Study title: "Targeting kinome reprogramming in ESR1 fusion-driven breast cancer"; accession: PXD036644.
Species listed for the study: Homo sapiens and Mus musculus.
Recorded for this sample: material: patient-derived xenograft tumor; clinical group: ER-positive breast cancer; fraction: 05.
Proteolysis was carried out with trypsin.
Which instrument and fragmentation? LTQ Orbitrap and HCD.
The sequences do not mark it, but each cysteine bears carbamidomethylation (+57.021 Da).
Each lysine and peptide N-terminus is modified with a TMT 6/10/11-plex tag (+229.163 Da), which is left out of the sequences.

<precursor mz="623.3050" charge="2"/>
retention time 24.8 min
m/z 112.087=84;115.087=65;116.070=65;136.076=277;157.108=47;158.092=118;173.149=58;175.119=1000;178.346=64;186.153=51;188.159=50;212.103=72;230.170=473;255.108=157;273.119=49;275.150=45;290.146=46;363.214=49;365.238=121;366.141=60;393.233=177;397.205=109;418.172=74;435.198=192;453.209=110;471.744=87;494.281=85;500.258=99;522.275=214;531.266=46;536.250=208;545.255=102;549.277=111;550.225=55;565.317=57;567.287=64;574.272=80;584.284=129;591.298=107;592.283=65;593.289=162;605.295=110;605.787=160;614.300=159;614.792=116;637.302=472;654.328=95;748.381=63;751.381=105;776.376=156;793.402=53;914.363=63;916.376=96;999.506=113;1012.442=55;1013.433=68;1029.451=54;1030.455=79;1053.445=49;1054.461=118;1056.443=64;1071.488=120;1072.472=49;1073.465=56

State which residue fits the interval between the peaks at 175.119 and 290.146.
Observed 115.027, residue mass 115.027, matched to aspartate (D).

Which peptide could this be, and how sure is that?
YEDRYDR
Confidence: 98%

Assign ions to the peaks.
175.12	y1
290.15	y2
453.21	y3
393.23	b1
522.28	b2
637.30	b3
793.40	b4
397.21	b4(2+)
1071.49	b6
536.25	b6(2+)
157.11	y1-H2O
158.09	y1-NH3
273.12	y2-NH3
435.20	y3-H2O
591.30	y4-H2O
592.28	y4-NH3
776.38	b4-NH3
1054.46	b6-NH3
365.24	a1
494.28	a2
614.30	prec-H2O(2+)
614.79	prec-NH3(2+)
550.23	int. DRYD
112.09	Imm-R-NH3
136.08	Imm-Y
230.17	cleaved tag